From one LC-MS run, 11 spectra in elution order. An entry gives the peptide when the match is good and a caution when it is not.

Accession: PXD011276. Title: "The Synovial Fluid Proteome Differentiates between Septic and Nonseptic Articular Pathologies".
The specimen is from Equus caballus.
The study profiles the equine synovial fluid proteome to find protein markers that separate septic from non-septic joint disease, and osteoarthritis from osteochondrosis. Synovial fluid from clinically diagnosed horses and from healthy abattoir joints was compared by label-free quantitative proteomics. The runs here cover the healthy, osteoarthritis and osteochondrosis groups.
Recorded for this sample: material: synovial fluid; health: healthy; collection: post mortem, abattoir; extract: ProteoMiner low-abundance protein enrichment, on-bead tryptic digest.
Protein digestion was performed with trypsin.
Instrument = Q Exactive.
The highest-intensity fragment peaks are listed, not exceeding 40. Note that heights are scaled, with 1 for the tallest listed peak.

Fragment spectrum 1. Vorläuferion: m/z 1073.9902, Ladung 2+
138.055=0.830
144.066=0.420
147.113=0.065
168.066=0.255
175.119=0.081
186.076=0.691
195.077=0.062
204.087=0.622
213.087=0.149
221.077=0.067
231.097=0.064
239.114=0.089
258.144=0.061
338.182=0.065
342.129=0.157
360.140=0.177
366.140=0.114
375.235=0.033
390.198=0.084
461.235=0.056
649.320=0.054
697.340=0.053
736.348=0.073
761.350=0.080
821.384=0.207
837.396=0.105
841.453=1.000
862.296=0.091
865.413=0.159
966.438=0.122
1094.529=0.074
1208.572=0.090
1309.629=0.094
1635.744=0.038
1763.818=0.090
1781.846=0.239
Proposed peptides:
1) ETEITNKETSTSANEK, carrying O-linked sugar of composition HexNAc1Hex1 (+365.132 Da) at an undetermined site | 90%
Identified fragments:
138.055=0.830 "HexNAc fragment"
144.066=0.420 "HexNAc fragment"
147.113=0.065 "y1"
168.066=0.255 "HexNAc-2H2O"
175.119=0.081 "unknown"
186.076=0.691 "HexNAc-H2O"
195.077=0.062 "unknown"
204.087=0.622 "HexNAc"
213.087=0.149 "b2-H2O"
221.077=0.067 "unknown"
231.097=0.064 "b2"
239.114=0.089 "unknown"
258.144=0.061 "y2-H2O"
338.182=0.065 "unknown"
342.129=0.157 "b3-H2O"
360.140=0.177 "b3"
366.140=0.114 "HexHexNAc"
375.235=0.033 "unknown"
390.198=0.084 "y3"
461.235=0.056 "y4"
649.320=0.054 "y6"
697.340=0.053 "unknown"
736.348=0.073 "y7"
761.350=0.080 "unknown"
821.384=0.207 "unknown"
837.396=0.105 "y8"
841.453=1.000 "unknown"
862.296=0.091 "unknown"
865.413=0.159 "unknown"
966.438=0.122 "y9"
1094.529=0.074 "y10"
1208.572=0.090 "y11"
1309.629=0.094 "y12"
1635.744=0.038 "b15"
1763.818=0.090 "unknown"
1781.846=0.239 "Y0"

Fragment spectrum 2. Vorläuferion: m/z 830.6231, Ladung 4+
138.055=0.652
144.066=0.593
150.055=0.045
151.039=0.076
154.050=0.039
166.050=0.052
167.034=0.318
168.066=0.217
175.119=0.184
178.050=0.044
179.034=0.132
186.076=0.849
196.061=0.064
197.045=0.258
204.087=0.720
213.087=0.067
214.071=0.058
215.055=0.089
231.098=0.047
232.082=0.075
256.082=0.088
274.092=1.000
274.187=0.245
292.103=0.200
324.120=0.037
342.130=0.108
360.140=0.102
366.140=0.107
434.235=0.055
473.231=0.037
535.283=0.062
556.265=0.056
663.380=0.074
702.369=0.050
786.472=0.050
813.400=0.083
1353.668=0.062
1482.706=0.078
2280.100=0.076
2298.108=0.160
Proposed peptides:
1) ETEITNKETSTSANEKTTSAR with O-linked sugar of composition HexNAc2Hex2NeuAc1 (+1021.360 Da); the site is not settled | 90%
Identified fragments:
138.055=0.652 "HexNAc fragment"
144.066=0.593 "HexNAc fragment"
150.055=0.045 "unknown"
151.039=0.076 "unknown"
154.050=0.039 "unknown"
166.050=0.052 "unknown"
167.034=0.318 "unknown"
168.066=0.217 "HexNAc-2H2O"
175.119=0.184 "y1"
178.050=0.044 "unknown"
179.034=0.132 "unknown"
186.076=0.849 "HexNAc-H2O"
196.061=0.064 "unknown"
197.045=0.258 "unknown"
204.087=0.720 "HexNAc"
213.087=0.067 "b2-H2O"
214.071=0.058 "unknown"
215.055=0.089 "unknown"
231.098=0.047 "b2"
232.082=0.075 "unknown"
256.082=0.088 "unknown"
274.092=1.000 "NeuAc-H2O"
274.187=0.245 "unknown"
292.103=0.200 "NeuAc"
324.120=0.037 "unknown"
342.130=0.108 "b3-H2O"
360.140=0.102 "b3"
366.140=0.107 "HexHexNAc"
434.235=0.055 "y4"
473.231=0.037 "unknown"
535.283=0.062 "y5"
556.265=0.056 "b5-H2O"
663.380=0.074 "y6"
702.369=0.050 "unknown"
786.472=0.050 "unknown"
813.400=0.083 "unknown"
1353.668=0.062 "y13"
1482.706=0.078 "y14"
2280.100=0.076 "unknown"
2298.108=0.160 "Y0"

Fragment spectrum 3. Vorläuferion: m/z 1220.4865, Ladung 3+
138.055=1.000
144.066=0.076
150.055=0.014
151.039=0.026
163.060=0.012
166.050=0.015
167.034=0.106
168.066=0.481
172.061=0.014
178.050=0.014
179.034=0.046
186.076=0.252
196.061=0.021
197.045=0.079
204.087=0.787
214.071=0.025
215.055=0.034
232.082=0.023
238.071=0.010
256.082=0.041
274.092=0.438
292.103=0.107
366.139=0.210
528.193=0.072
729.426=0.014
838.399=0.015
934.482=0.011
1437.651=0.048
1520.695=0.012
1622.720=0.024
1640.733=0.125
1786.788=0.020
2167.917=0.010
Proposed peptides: unidentified

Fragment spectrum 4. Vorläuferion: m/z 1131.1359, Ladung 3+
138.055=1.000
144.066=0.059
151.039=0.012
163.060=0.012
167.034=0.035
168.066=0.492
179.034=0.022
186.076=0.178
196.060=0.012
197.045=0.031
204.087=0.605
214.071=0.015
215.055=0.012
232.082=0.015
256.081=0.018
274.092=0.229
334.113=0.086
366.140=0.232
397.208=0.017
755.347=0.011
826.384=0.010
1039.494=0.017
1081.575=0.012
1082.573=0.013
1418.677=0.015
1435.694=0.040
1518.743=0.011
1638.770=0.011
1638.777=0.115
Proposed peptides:
1) IEFNHNANVSYK with an N-glycan of about 1956 Da, composition not settled | 90%
Identified fragments:
138.055=1.000 "HexNAc fragment"
144.066=0.059 "HexNAc fragment"
151.039=0.012 "unknown"
163.060=0.012 "unknown"
167.034=0.035 "unknown"
168.066=0.492 "HexNAc-2H2O"
179.034=0.022 "unknown"
186.076=0.178 "HexNAc-H2O"
196.060=0.012 "unknown"
197.045=0.031 "unknown"
204.087=0.605 "HexNAc"
214.071=0.015 "unknown"
215.055=0.012 "unknown"
232.082=0.015 "unknown"
256.081=0.018 "unknown"
274.092=0.229 "unknown"
334.113=0.086 "unknown"
366.140=0.232 "HexHexNAc"
397.208=0.017 "y3"
755.347=0.011 "b6"
826.384=0.010 "b7"
1039.494=0.017 "b9"
1081.575=0.012 "unknown"
1082.573=0.013 "unknown"
1418.677=0.015 "unknown"
1435.694=0.040 "Y0"
1518.743=0.011 "unknown"
1638.770=0.011 "unknown"
1638.777=0.115 "Y1"

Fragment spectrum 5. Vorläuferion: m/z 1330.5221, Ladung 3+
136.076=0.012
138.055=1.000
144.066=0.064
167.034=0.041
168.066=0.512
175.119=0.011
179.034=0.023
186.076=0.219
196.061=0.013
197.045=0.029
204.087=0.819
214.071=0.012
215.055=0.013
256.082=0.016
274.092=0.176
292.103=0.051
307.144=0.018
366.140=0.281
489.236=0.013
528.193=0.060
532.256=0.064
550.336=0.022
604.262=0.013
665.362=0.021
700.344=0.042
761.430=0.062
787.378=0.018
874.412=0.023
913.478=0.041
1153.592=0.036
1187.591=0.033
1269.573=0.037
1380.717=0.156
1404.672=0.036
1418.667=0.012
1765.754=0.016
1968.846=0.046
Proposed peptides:
1) LSC[Carbamidomethyl]NSSGWSSPAPQC[Carbamidomethyl]K, glycosylated (about 2223 Da of glycan, composition uncertain), taking the precursor as the M+1 isotope peak | 90%
Identified fragments:
136.076=0.012 "unknown"
138.055=1.000 "HexNAc fragment"
144.066=0.064 "HexNAc fragment"
167.034=0.041 "unknown"
168.066=0.512 "HexNAc-2H2O"
175.119=0.011 "unknown"
179.034=0.023 "unknown"
186.076=0.219 "HexNAc-H2O"
196.061=0.013 "unknown"
197.045=0.029 "unknown"
204.087=0.819 "HexNAc"
214.071=0.012 "unknown"
215.055=0.013 "unknown"
256.082=0.016 "unknown"
274.092=0.176 "unknown"
292.103=0.051 "unknown"
307.144=0.018 "y2"
366.140=0.281 "HexHexNAc"
489.236=0.013 "unknown"
528.193=0.060 "Hex2HexNAc"
532.256=0.064 "y4"
550.336=0.022 "unknown"
604.262=0.013 "unknown"
665.362=0.021 "unknown"
700.344=0.042 "y6"
761.430=0.062 "unknown"
787.378=0.018 "y7"
874.412=0.023 "y8"
913.478=0.041 "unknown"
1153.592=0.036 "unknown"
1187.591=0.033 "unknown"
1269.573=0.037 "unknown"
1380.717=0.156 "unknown"
1404.672=0.036 "unknown"
1418.667=0.012 "unknown"
1765.754=0.016 "Y0"
1968.846=0.046 "Y1"

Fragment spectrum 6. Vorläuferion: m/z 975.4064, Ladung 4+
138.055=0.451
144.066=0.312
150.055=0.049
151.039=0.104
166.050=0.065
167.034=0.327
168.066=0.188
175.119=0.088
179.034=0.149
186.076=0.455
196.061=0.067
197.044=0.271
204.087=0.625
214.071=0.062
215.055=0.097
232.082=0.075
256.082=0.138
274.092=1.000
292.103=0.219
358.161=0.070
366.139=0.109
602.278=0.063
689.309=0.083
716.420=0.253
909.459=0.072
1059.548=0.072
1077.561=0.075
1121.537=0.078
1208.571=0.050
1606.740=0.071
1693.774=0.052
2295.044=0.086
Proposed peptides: unassigned

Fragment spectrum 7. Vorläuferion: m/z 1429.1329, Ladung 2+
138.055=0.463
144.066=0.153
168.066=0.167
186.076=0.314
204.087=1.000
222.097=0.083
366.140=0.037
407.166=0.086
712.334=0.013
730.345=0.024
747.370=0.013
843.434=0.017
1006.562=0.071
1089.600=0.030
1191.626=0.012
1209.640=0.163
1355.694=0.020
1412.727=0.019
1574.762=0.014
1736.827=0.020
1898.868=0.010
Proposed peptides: unassigned

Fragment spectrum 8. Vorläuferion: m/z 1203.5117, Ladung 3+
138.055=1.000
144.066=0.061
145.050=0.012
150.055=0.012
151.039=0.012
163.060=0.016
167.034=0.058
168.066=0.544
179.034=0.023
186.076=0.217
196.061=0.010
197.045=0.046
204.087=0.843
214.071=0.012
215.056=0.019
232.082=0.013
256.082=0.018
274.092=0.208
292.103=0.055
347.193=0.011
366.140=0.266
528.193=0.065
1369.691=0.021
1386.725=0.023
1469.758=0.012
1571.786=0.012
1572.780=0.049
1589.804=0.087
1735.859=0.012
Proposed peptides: none found

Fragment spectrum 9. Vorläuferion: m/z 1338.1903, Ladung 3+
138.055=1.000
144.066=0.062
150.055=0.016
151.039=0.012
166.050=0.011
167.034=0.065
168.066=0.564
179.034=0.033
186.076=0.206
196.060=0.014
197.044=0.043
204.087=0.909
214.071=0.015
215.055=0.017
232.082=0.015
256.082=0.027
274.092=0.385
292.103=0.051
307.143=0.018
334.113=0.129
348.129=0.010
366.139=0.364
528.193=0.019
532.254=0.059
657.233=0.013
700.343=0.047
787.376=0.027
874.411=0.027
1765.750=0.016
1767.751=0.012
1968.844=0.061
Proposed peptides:
1) LSC[Carbamidomethyl]N[Glycan:HexNAc5Hex4NeuAc2]SSGWSSPAPQC[Carbamidomethyl]K via the M+1 peak | 90%
Molecular formula: C158H251N29O87S2
Theoretical neutral mass: 4010.5549 Da
Protein's organism: Equus caballus
Stretches of unproven order: L1-W8, P11-A12, P13-Q14, C15-K16
Identified fragments:
138.055=1.000 "HexNAc fragment"
144.066=0.062 "HexNAc fragment"
150.055=0.016 "unknown"
151.039=0.012 "unknown"
166.050=0.011 "unknown"
167.034=0.065 "unknown"
168.066=0.564 "HexNAc-2H2O"
179.034=0.033 "unknown"
186.076=0.206 "HexNAc-H2O"
196.060=0.014 "unknown"
197.044=0.043 "unknown"
204.087=0.909 "HexNAc"
214.071=0.015 "unknown"
215.055=0.017 "unknown"
232.082=0.015 "unknown"
256.082=0.027 "unknown"
274.092=0.385 "NeuAc-H2O"
292.103=0.051 "NeuAc"
307.143=0.018 "y2"
334.113=0.129 "unknown"
348.129=0.010 "unknown"
366.139=0.364 "HexHexNAc"
528.193=0.019 "Hex2HexNAc"
532.254=0.059 "y4"
657.233=0.013 "HexHexNAcNeuAc"
700.343=0.047 "y6"
787.376=0.027 "y7"
874.411=0.027 "y8"
1765.750=0.016 "Y0"
1767.751=0.012 "unknown"
1968.844=0.061 "Y1"

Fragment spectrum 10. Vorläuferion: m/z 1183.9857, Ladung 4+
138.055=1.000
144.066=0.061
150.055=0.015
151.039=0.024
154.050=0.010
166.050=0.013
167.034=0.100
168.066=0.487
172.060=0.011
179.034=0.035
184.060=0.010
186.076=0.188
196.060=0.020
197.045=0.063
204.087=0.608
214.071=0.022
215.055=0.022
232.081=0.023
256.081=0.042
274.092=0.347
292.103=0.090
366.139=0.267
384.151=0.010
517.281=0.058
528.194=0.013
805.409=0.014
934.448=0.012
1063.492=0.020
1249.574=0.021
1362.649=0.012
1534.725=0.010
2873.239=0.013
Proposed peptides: none found

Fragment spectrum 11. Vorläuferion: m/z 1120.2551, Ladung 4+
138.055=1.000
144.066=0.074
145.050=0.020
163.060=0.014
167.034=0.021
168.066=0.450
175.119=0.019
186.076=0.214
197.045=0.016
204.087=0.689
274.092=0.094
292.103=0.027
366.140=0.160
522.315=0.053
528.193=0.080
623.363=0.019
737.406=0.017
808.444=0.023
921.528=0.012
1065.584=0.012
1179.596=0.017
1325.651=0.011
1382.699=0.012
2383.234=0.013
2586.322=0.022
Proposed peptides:
1) LGLSFNSISAVDNGSLANTPHLR with an N-glycan of about 2093 Da, composition not settled, taking the precursor as the M+2 isotope peak | 90%
Identified fragments:
138.055=1.000 "HexNAc fragment"
144.066=0.074 "HexNAc fragment"
145.050=0.020 "unknown"
163.060=0.014 "unknown"
167.034=0.021 "unknown"
168.066=0.450 "HexNAc-2H2O"
175.119=0.019 "y1"
186.076=0.214 "HexNAc-H2O"
197.045=0.016 "unknown"
204.087=0.689 "HexNAc"
274.092=0.094 "unknown"
292.103=0.027 "unknown"
366.140=0.160 "HexHexNAc"
522.315=0.053 "y4"
528.193=0.080 "Hex2HexNAc"
623.363=0.019 "y5"
737.406=0.017 "y6"
808.444=0.023 "y7"
921.528=0.012 "y8"
1065.584=0.012 "y10"
1179.596=0.017 "unknown"
1325.651=0.011 "unknown"
1382.699=0.012 "unknown"
2383.234=0.013 "Y0"
2586.322=0.022 "Y1"